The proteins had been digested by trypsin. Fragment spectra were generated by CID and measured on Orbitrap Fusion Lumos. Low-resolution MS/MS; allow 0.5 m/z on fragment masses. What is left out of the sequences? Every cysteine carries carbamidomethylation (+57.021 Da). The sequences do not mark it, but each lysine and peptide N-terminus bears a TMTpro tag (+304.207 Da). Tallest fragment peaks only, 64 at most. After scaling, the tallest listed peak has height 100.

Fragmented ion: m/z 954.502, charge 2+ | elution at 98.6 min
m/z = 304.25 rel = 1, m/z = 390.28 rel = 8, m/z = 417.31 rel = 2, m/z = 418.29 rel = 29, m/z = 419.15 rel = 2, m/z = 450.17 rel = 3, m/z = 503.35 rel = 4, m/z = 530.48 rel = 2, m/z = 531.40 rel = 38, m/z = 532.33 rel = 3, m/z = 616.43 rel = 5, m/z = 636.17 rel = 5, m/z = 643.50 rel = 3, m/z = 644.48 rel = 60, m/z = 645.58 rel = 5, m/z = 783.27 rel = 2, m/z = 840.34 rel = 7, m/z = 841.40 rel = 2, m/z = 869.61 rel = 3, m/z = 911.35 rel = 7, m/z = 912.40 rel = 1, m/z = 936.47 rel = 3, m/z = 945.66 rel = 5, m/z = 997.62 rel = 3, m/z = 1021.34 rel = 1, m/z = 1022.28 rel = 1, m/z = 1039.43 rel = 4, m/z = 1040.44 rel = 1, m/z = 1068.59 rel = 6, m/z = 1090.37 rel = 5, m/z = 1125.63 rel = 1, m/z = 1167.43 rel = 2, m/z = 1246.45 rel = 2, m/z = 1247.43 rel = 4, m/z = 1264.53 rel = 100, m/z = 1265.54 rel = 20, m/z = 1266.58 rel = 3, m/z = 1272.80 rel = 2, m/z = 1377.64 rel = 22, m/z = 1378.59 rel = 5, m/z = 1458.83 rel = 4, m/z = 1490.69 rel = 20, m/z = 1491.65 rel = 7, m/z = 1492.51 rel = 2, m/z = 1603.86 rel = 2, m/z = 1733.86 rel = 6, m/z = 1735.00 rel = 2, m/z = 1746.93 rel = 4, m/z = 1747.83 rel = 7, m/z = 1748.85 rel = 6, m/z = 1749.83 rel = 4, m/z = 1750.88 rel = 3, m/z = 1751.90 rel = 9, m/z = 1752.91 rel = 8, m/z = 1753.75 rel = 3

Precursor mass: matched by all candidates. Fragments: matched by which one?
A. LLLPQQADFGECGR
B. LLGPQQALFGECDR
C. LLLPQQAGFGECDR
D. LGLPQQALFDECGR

C, peptide LLLPQQAGFGECDR. Matched fragment ions of the b and y series: 14 for A, 11 for B, 20 for C and 7 for D.

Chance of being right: 99%
Annotated peaks: y11 (1264.53); b3 (644.48); b2 (531.40); b1 (418.29); y12 (1377.64); y11 isotope (1265.54); y13 (1490.69); a1 (390.28); y7 (840.34); y13 isotope (1491.65); y8 (911.35); b13 (1733.86); b7 (1068.59); y12 isotope (1378.59); a3 (616.43); b3 isotope (645.58); y5 (636.17); precursor-18^2 (945.66); a2 (503.35); y9 (1039.43); y11-17 (1247.43); b11 (1458.83); b6 (997.62); b2 isotope (532.33); y3 (450.17); b5 (869.61); b1 isotope (419.15); b9 (1272.80); y10 (1167.43); b13 isotope (1735.00); y6 (783.27); y7 isotope (841.40); b8 (1125.63); y8 isotope (912.40); y9 isotope (1040.44)